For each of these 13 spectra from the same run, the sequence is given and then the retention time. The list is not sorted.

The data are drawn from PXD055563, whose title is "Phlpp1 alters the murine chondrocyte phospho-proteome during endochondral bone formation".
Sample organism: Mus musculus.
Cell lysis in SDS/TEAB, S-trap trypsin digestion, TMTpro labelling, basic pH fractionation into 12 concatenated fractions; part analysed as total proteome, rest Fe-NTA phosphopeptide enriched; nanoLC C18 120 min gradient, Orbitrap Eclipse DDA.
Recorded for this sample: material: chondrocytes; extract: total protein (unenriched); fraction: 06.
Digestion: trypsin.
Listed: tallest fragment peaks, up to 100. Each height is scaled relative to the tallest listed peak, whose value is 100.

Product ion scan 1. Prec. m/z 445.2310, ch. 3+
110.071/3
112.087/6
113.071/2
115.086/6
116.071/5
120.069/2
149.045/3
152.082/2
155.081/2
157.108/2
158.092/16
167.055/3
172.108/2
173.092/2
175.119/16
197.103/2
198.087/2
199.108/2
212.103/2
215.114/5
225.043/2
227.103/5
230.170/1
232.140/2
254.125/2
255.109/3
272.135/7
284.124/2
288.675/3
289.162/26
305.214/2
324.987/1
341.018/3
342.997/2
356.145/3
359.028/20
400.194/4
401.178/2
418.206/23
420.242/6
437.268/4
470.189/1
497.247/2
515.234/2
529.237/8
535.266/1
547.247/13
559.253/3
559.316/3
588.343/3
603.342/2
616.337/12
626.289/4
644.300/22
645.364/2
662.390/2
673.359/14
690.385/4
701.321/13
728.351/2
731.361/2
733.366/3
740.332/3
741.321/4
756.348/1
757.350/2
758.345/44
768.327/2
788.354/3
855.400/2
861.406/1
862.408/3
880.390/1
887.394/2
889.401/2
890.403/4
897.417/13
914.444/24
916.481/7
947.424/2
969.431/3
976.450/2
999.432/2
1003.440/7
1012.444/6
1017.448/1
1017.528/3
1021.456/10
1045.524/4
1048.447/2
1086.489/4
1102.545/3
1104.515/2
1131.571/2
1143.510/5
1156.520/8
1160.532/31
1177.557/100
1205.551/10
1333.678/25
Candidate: [TMTpro]-DRGGPEEGGR (prob. 99%)
Assignments:
112.087 Imm-R-NH3
155.081 int GP
157.108 y1-H2O
158.092 y1-NH3
175.119 y1
199.108 int PE-CO
212.103 int GGP
215.114 y2-NH3
227.103 int PE
232.140 y2
272.135 y3-NH3
284.124 int GPE
288.675 b2^2+
289.162 y3
305.214 tag ion
356.145 int PEE
400.194 y4-H2O
401.178 y4-NH3
418.206 y4
420.242 b1
470.189 int PEEGG
529.237 y5-H2O
547.247 y5
559.316 b2-NH3
616.337 b3-NH3
626.289 y6-H2O
644.300 y6
662.390 a4
673.359 b4-NH3
690.385 b4
701.321 y7
740.332 y8-H2O
741.321 y8-NH3
758.345 y8
897.417 y9-NH3
914.444 y9
916.481 b6
1017.528 a7
1045.524 b7
1102.545 b8
1333.678 precursor
Recorded at 15.7 min

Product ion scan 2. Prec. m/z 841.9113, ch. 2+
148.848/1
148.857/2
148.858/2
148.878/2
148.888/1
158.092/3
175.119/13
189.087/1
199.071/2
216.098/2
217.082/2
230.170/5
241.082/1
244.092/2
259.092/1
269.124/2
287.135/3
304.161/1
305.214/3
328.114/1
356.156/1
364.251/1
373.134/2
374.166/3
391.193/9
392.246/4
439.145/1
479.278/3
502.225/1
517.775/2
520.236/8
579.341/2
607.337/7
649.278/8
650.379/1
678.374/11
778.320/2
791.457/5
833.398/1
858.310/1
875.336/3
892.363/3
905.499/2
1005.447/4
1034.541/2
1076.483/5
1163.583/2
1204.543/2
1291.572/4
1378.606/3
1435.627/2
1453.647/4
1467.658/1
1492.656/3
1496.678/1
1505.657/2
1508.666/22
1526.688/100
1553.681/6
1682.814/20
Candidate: [TMTpro]-SSQALNEEESER (prob. 99%)
Assignments:
158.092 y1-NH3
175.119 y1
287.135 y2-NH3
304.161 y2
305.214 tag ion
364.251 a1
373.134 int NEE
374.166 y3-NH3
391.193 y3
392.246 b1
479.278 b2
502.225 y4-H2O
520.236 y4
579.341 a3
607.337 b3
649.278 y5
650.379 a4
678.374 b4
778.320 y6
791.457 b5
833.398 precursor-NH3^2+
875.336 y7-NH3
892.363 y7
905.499 b6
1005.447 y8
1034.541 b7
1076.483 y9
1163.583 b8
1204.543 y10
1291.572 y11
1682.814 precursor
Recorded at 36.1 min

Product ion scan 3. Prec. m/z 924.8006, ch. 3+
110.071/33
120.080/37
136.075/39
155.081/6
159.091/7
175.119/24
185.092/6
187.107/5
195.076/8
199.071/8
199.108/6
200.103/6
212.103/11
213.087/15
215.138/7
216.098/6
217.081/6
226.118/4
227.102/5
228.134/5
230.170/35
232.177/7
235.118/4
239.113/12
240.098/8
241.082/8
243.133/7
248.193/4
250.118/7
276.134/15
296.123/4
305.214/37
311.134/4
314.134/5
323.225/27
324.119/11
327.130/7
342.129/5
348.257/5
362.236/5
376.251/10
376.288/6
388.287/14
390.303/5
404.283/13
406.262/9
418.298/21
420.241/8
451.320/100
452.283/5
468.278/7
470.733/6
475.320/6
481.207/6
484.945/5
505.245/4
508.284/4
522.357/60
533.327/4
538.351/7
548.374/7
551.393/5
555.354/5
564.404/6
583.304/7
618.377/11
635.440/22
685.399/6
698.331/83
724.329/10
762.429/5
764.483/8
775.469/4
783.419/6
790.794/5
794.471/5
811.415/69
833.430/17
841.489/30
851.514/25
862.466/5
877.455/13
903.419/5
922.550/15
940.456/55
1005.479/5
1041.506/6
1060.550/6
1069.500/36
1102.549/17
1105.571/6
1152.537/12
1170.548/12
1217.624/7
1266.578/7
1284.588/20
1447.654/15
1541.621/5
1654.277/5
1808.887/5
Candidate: [TMTpro]-YDDIEETNYFQQASELAK[TMTpro] (prob. 99%)
Assignments:
120.080 Imm-F
136.075 Imm-Y
199.071 int SE-H2O
200.103 int QA
215.138 int IE-CO
216.098 int TN
217.081 int SE
243.133 int IE
276.134 int FQ
305.214 tag ion
451.320 y1
468.278 b1
522.357 y2
583.304 b2
635.440 y3
698.331 b3
764.483 y4
783.419 a4
811.415 b4
851.514 y5
922.550 y6
940.456 b5
1041.506 a6
1069.500 b6
1152.537 b7-H2O
1170.548 b7
1266.578 b8-H2O
1284.588 b8
1447.654 b9
Recorded at 101.9 min

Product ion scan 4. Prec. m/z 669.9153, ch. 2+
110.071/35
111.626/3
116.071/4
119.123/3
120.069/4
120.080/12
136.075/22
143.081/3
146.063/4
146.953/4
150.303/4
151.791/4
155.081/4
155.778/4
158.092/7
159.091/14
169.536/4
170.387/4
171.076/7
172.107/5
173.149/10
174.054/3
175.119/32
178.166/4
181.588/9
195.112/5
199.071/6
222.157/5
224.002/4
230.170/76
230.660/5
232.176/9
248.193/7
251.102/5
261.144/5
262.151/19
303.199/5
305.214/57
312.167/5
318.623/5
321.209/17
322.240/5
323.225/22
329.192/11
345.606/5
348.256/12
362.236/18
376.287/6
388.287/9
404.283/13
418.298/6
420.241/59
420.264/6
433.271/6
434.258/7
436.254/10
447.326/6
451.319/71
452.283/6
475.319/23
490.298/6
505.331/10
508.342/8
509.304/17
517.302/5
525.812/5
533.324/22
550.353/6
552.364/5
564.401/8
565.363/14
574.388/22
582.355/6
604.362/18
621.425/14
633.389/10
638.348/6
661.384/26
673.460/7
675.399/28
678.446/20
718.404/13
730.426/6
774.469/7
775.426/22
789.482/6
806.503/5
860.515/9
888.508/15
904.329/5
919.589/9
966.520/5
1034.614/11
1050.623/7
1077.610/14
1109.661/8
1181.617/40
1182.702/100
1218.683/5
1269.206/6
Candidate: [TMTpro]-DLQGGIK[TMTpro] (prob. 99%)
Assignments:
305.214 tag ion
420.241 b1
451.319 y1
505.331 a2
533.324 b2
564.401 y2
621.425 y3
633.389 a3
661.384 b3
678.446 y4
718.404 b4
775.426 b5
789.482 y5-NH3
806.503 y5
860.515 a6
888.508 b6
919.589 y6
Probable second peptide in the scan: [TMTpro]-GIEAVGGK[TMTpro] (2+, m/z 669.92): b2 475.319, y2 508.342, y3 565.363, b3 604.362, b4 675.399, b5 774.469
Recorded at 61.9 min

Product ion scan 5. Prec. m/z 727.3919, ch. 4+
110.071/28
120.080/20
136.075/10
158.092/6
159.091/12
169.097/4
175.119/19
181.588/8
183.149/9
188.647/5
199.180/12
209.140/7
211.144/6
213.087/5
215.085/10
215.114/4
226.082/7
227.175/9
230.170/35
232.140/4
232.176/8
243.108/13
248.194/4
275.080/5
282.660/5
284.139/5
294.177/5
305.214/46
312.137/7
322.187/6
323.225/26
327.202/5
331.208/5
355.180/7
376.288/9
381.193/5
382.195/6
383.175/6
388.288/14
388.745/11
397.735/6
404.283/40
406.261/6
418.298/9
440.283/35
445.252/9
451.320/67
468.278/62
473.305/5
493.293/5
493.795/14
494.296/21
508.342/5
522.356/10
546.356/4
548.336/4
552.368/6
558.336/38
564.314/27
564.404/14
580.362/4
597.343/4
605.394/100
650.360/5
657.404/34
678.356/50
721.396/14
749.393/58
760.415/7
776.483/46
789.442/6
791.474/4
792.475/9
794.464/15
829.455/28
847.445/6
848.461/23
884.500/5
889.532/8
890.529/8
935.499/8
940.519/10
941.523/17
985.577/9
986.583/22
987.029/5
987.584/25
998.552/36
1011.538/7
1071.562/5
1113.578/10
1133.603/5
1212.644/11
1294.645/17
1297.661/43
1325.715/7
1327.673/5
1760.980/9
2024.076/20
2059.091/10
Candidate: [TMTpro]-VC[Carbamidomethyl]NAVSPDK[TMTpro]DVDGFHVINVGR (prob. 99%)
Assignments:
110.071 Imm-H
120.080 Imm-F
158.092 y1-NH3
175.119 y1
215.114 y2-NH3
232.140 y2
305.214 tag ion
327.202 int VIN
331.208 y3
376.288 a1
397.735 y7^2+
404.283 b1
445.252 y4
558.336 y5
564.314 b2
650.360 a3
657.404 y6
678.356 b3
721.396 a4
749.393 b4
760.415 int PDK[TMTpro]D
794.464 y7
848.461 b5
935.499 b6
941.523 y8
998.552 y9
1113.578 y10
1212.644 y11
1327.673 y12
2059.091 y16
Recorded at 81.5 min

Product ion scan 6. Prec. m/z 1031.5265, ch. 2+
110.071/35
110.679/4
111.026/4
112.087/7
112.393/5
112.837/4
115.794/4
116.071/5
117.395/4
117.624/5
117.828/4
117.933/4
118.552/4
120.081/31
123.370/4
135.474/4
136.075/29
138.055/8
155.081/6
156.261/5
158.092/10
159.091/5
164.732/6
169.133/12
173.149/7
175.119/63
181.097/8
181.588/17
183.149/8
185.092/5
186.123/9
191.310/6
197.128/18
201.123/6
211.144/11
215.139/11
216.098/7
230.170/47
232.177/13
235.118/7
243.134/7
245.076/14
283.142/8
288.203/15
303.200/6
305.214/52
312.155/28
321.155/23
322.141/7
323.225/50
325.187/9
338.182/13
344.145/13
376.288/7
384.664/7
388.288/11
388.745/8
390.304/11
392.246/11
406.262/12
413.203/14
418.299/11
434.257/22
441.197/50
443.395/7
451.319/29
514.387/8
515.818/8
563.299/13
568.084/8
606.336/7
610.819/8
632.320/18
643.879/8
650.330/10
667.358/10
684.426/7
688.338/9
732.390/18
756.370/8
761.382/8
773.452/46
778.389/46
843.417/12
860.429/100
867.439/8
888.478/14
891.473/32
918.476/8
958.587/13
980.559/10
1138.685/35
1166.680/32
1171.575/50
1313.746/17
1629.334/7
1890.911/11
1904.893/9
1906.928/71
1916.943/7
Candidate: [TMTpro]-EESQIPVDEVFFYR (prob. 99%)
Assignments:
112.087 Imm-R-NH3
120.081 Imm-F
136.075 Imm-Y
158.092 y1-NH3
175.119 y1
305.214 tag ion
312.155 int PVD
321.155 y2-NH3
338.182 y2
344.145 int VDE
406.262 a1
434.257 b1
441.197 int PVDE
563.299 b2
632.320 y4
650.330 b3
778.389 b4
860.429 y6
891.473 b5
1171.575 y9
Recorded at 105.9 min

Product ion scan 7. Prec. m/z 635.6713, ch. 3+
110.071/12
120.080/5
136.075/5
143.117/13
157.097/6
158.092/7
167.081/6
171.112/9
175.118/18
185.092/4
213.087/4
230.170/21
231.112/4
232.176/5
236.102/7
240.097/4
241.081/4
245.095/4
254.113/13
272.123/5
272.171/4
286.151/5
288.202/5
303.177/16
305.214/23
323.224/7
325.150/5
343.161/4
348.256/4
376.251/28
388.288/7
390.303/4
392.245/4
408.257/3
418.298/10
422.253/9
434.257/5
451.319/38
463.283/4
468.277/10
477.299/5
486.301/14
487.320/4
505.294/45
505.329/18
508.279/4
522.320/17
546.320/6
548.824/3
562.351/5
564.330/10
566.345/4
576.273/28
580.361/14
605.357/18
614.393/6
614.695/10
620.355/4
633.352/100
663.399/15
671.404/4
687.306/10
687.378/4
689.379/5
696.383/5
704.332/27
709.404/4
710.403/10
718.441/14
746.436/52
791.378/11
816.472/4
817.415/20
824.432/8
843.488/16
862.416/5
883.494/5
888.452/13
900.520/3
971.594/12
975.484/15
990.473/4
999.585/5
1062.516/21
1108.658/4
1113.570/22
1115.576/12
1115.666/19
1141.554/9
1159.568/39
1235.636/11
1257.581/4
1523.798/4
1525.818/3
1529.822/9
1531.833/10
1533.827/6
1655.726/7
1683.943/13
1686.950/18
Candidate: [TMTpro]-AEQLPSSALQGSEQR (prob. 99%)
Assignments:
157.097 int PS-CO
158.092 y1-NH3
167.081 int PS-H2O
175.118 y1
185.092 int PS
254.113 int PSS-H2O
272.123 int PSS
286.151 y2-NH3
303.177 y2
305.214 tag ion
343.161 int PSSA
348.256 a1
376.251 b1
477.299 a2
505.294 b2
576.273 y5
605.357 a3
633.352 b3
687.306 y6-NH3
704.332 y6
718.441 a4
746.436 b4
817.415 y7
843.488 b5
888.452 y8
975.484 y9
1062.516 y10
1141.554 y11-H2O
1159.568 y11
Recorded at 60.4 min

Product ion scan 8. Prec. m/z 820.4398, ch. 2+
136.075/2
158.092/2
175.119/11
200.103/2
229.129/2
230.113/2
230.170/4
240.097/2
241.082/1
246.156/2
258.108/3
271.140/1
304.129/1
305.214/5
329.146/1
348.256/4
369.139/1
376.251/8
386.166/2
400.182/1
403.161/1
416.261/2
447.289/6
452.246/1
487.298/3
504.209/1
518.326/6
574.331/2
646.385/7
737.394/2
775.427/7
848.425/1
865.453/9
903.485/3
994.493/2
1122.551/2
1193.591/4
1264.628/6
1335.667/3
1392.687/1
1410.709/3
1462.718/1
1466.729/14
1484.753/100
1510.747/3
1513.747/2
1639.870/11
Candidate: [TMTpro]-AAAQEQYSAAVAR (prob. 99%)
Assignments:
136.075 Imm-Y
158.092 y1-NH3
175.119 y1
229.129 y2-NH3
230.113 int SAA
246.156 y2
271.140 int AAQ
305.214 tag ion
329.146 int AQE
348.256 a1
376.251 b1
386.166 int QEQ
400.182 int AAQE
416.261 y4
447.289 b2
487.298 y5
518.326 b3
574.331 y6
646.385 b4
737.394 y7
775.427 b5
848.425 y8-NH3
865.453 y8
903.485 b6
994.493 y9
1122.551 y10
1193.591 y11
1264.628 y12
1639.870 precursor
Recorded at 47.7 min

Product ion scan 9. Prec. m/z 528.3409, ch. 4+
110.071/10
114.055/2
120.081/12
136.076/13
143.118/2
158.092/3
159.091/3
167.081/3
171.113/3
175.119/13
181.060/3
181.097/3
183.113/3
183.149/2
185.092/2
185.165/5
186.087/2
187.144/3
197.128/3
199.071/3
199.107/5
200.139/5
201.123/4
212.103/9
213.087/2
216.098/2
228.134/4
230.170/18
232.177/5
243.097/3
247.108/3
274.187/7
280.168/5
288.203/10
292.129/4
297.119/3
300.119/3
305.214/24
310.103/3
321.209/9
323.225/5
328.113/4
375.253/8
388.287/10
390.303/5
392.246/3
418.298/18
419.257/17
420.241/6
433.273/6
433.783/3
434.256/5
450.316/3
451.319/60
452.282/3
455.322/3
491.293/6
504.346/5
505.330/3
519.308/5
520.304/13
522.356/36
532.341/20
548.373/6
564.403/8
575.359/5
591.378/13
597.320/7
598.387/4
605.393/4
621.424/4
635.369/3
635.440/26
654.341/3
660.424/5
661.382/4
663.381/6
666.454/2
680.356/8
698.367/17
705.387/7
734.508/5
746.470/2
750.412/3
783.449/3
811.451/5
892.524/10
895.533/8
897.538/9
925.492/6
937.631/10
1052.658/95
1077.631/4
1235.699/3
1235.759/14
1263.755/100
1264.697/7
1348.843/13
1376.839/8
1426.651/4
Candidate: [TMTpro]-LSK[TMTpro]DPNIVIAK[TMTpro] (prob. 99%)
Assignments:
185.092 int DP-CO
200.139 int NI-CO
212.103 int PN
213.087 int DP
228.134 int NI
305.214 tag ion
390.303 a1
418.298 b1
451.319 y1
504.346 y2-H2O
505.330 b2
522.356 y2
575.359 b5^2+
635.369 int SK[TMTpro]D
635.440 y3
734.508 y4
937.631 b3
1052.658 b4
1235.759 a6
1263.755 b6
1348.843 a7
1376.839 b7
Recorded at 82.6 min

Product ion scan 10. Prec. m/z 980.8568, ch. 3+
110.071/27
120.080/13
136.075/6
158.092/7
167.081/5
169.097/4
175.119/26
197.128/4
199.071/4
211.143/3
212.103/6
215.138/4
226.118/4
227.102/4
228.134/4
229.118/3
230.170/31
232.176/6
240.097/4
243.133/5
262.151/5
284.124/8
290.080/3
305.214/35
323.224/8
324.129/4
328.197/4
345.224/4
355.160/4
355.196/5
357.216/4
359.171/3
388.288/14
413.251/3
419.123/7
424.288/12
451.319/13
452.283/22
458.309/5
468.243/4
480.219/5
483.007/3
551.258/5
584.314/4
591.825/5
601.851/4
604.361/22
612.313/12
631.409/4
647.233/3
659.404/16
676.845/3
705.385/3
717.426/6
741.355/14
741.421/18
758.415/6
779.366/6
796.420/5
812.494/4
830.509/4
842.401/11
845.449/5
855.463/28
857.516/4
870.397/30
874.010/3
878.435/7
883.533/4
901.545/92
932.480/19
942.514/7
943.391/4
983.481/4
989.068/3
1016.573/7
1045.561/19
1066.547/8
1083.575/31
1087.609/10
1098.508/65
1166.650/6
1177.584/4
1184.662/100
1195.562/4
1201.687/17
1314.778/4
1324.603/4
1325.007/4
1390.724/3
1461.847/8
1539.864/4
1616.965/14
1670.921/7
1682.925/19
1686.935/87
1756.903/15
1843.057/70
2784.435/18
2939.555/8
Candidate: [TMTpro]-FC[Carbamidomethyl]EELDPEK[TMTpro]PADALATSLGLR (prob. 99%)
Assignments:
120.080 Imm-F
158.092 y1-NH3
169.097 int PA
175.119 y1
215.138 int EL-CO
227.102 int PE
229.118 int LD
243.133 int EL
284.124 int PAD
290.080 int C[Carbamidomethyl]E
305.214 tag ion
328.197 y3-NH3
345.224 y3
355.160 int PADA
357.216 int ALAT
419.123 int C[Carbamidomethyl]EE
424.288 a1
452.283 b1
458.309 y4
468.243 int PADAL
584.314 a2
612.313 b2
659.404 int PEK[TMTpro]
717.426 y7
741.355 b3
812.494 y8-H2O
830.509 y8
842.401 a4
870.397 b4
883.533 y9-H2O
901.545 y9
942.514 int PEK[TMTpro]PAD
983.481 b5
1016.573 y10
1087.609 y11
1098.508 b6
1166.650 y12-H2O
1184.662 y12
1195.562 b7
1324.603 b8
1616.965 y13
1756.903 b9
1843.057 y15
Recorded at 112.5 min

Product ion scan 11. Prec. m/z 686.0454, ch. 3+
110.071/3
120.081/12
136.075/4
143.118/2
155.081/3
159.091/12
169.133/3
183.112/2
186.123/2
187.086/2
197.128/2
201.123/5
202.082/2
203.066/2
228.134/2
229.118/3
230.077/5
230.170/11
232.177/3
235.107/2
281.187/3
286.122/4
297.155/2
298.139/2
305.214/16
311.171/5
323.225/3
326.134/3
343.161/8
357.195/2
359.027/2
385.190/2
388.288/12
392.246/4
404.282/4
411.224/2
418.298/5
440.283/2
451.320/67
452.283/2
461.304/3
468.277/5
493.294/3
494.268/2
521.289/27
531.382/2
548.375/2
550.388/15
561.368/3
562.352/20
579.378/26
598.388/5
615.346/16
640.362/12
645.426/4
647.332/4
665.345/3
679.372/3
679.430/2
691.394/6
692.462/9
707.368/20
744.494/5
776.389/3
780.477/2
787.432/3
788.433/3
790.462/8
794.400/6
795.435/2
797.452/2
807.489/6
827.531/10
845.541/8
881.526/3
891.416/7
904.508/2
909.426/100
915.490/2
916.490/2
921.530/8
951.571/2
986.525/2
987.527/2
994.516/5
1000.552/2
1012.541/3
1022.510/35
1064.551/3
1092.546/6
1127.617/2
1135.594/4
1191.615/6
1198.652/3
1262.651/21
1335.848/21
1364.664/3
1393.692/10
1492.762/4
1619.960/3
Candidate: [TMTpro]-SEWSDLLNDLQK[TMTpro] (prob. 99%)
Assignments:
159.091 Imm-W
201.123 int DL-CO
202.082 int ND-CO
203.066 int SD
228.134 int LN
229.118 int DL
230.077 int ND
305.214 tag ion
343.161 int LND
392.246 b1
451.320 y1
493.294 a2
521.289 b2
561.368 y2-H2O
562.352 y2-NH3
579.378 y2
679.372 a3
692.462 y3
707.368 b3
776.389 b4-H2O
790.462 y4-NH3
794.400 b4
807.489 y4
891.416 b5-H2O
904.508 y5-NH3
909.426 b5
921.530 y5
994.516 a6
1022.510 b6
1135.594 b7
1364.664 b9
Recorded at 114.4 min

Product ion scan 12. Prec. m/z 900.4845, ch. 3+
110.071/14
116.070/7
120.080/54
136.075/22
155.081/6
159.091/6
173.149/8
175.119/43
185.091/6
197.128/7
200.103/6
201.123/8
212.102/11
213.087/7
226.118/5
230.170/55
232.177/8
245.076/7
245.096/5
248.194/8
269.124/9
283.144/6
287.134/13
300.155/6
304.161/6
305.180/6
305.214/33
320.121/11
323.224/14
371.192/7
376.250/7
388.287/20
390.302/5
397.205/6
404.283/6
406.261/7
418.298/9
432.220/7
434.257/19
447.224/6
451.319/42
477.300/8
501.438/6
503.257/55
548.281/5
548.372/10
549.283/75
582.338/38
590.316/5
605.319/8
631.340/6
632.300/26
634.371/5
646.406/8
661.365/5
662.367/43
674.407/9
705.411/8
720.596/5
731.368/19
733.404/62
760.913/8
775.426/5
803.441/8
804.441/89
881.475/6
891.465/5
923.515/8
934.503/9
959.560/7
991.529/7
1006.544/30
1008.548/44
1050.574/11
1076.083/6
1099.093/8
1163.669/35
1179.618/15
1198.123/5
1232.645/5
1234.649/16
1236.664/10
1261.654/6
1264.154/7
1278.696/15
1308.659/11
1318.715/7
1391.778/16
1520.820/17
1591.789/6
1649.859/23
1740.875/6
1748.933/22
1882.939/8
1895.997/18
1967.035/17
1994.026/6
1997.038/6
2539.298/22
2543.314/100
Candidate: [TMTpro]-EDLAAFVEELDK[TMTpro]VEAQER (prob. 99%)
Assignments:
120.080 Imm-F
175.119 y1
200.103 int AQ
287.134 y2-NH3
300.155 int DLA
304.161 y2
305.214 tag ion
371.192 int DLAA
406.261 a1
432.220 y3
434.257 b1
447.224 int AFVE
503.257 y4
549.283 b2
582.338 y7^2+
631.340 y8-NH3^2+
632.300 y5
634.371 a3
662.367 b3
705.411 a4
731.368 y6
733.404 b4
760.913 y10^2+
804.441 b5
1050.574 b7
1076.083 y16^2+
1099.093 b14^2+
1163.669 y7
1179.618 b8
1278.696 y8
1308.659 b9
1391.778 y9
1520.820 y10
1649.859 y11
1748.933 y12
1895.997 y13
1967.035 y14
Recorded at 119.4 min

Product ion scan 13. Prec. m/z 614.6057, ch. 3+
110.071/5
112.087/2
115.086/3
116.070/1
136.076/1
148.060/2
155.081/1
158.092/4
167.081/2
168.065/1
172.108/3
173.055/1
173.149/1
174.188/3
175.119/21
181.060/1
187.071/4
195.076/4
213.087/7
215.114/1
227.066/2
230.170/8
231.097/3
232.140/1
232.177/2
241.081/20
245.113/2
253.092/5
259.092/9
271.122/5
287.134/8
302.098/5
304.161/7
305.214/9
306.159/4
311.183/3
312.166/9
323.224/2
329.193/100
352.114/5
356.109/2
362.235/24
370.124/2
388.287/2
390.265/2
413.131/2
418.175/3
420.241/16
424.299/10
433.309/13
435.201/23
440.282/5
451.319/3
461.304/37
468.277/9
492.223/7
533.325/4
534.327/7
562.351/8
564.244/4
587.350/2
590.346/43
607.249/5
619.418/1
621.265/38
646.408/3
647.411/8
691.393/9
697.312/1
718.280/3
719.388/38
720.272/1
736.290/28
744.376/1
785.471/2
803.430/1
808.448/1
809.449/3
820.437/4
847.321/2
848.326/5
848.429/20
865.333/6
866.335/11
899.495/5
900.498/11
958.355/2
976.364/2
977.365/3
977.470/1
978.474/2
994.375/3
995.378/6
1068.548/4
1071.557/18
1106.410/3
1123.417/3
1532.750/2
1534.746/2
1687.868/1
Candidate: [TMTpro]-GVEEEEEDGEMRE (prob. 99%)
Assignments:
112.087 Imm-R-NH3
148.060 y1
173.055 int DG
187.071 int GE
231.097 int EE-CO
241.081 int EE-H2O
259.092 int EE
287.134 y2-NH3
302.098 int EDG
304.161 y2
305.214 tag ion
362.235 b1
418.175 y3-NH3
433.309 a2
435.201 y3
461.304 b2
562.351 a3
564.244 y4
590.346 b3
621.265 y5
691.393 a4
718.280 y6-H2O
719.388 b4
736.290 y6
820.437 a5
847.321 y7-H2O
848.429 b5
865.333 y7
976.364 y8-H2O
977.470 b6
994.375 y8
1123.417 y9
Recorded at 45.4 min